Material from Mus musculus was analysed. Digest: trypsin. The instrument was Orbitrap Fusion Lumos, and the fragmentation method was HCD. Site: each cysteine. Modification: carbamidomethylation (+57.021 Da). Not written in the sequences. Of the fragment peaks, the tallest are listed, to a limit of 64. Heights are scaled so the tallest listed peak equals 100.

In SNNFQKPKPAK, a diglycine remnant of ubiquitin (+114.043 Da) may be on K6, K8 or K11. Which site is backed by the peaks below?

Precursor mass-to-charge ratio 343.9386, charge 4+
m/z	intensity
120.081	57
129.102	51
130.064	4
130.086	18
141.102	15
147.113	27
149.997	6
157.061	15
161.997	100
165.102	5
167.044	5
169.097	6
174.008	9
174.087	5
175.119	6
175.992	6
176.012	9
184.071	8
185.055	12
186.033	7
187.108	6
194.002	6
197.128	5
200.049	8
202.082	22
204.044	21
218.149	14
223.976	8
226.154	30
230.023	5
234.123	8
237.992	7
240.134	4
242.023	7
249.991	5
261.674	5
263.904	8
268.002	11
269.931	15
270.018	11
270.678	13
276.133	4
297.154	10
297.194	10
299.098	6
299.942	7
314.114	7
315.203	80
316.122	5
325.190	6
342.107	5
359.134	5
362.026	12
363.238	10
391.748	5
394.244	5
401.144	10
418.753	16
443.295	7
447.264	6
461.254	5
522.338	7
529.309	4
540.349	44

The modification sits at K6, so the peptide is SNNFQK[+114.0429]PKPAK. Take y5 2+ at 270.678, y4 at 443.295 and y5 at 540.349: this evidence fits K6 and not K8. Compatible with y1 at 147.113, y3 at 315.203 and y5 at 540.349: K6. Not compatible: K11.

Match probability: 0.99
Fragment assignments:
- 315.203: y3
- 120.081: Imm-F
- 129.102: y1-H2O
- 540.349: y5
- 147.113: y1
- 202.082: b2
- 130.086: y1-NH3
- 218.149: y2
- 270.678: y5 2+
- 185.055: b2-NH3
- 297.194: y3-H2O
- 184.071: b2-H2O
- 443.295: y4
- 299.098: b3-NH3
- 447.264: y7-NH3 2+
- 316.122: b3
- 394.244: int PKPA
- 391.748: y6 2+
- 174.087: a2
- 529.309: y8 2+